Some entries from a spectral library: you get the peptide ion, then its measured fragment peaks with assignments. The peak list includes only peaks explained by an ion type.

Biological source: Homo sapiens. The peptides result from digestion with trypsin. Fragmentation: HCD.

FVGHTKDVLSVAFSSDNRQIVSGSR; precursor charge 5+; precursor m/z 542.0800
120.081 85 imm F
159.112 9 internal SV-CO
175.118 16 y1
187.108 9 internal SV
201.123 6 internal LS
219.148 22 a2
247.144 6 b2
319.171 15 y3
389.176 7 y4-NH3
406.203 100 y4
499.274 7 b9 2+
500.273 9 y9-NH3 2+
505.272 34 y5
508.782 67 y9 2+
566.295 15 y10 2+
583.320 6 b11-H2O 2+
592.326 9 b11 2+
609.811 36 y11 2+
618.839 7 b12-H2O 2+
627.844 9 b12 2+
644.322 9 y12-H2O 2+
653.327 63 y12 2+
726.861 28 y13 2+
762.380 8 y14 2+
884.456 8 b8
885.463 8 b8 13C
Conf.: 0.90

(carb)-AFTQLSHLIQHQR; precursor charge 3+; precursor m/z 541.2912
101.071 3 imm Q
110.072 16 imm H
115.051 14 b1
120.081 73 imm F
230.113 4 internal TQ
262.119 7 b2
303.177 4 y2
363.168 5 b3
377.180 3 internal FTQ
440.235 11 y3
454.253 13 y11 3+
466.264 4 y7 2+
503.276 5 y12 3+
509.780 19 y8 2+
557.316 3 y9-H2O 2+
566.323 35 y9 2+
568.295 16 y4
621.346 13 y10-H2O 2+
621.841 19 y10-NH3 2+
630.355 22 y10 2+
672.367 6 y11-NH3 2+
680.877 100 y11 2+
745.900 4 y12-NH3 2+
754.409 39 y12 2+
794.462 14 y6
931.516 6 y7
1018.548 4 y8
Conf.: 0.99

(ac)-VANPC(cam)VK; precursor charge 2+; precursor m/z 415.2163
114.092 100 a1
129.102 10 y1-H2O
130.087 5 y1-NH3
133.043 2 imm C(cam)
147.113 7 y1
185.129 36 a2
195.113 10 b2-H2O
213.124 26 b2
230.097 3 internal PC(cam)-CO
246.182 5 y2
258.091 12 internal PC(cam)
327.168 7 b3
357.159 10 internal PC(cam)V
372.135 6 internal NPC(cam)
406.213 10 y3
471.201 3 internal NPC(cam)V
503.266 79 y4
600.282 7 y5-NH3
617.308 55 y5
671.320 3 y6-NH3
688.345 47 y6
Conf.: 0.99

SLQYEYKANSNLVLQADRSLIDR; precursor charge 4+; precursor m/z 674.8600
136.076 30 imm Y
173.128 100 a2
175.119 45 y1
201.123 41 b2
537.287 17 y9 2+
593.830 57 y10 2+
643.364 63 y11 2+
692.714 29 y18 3+
699.907 17 y12 2+
790.081 70 y20 3+
800.442 18 y14 2+
832.763 30 y21 3+
857.467 24 y15 2+
892.987 67 y16 2+
1038.574 22 y18 2+
Conf.: 0.90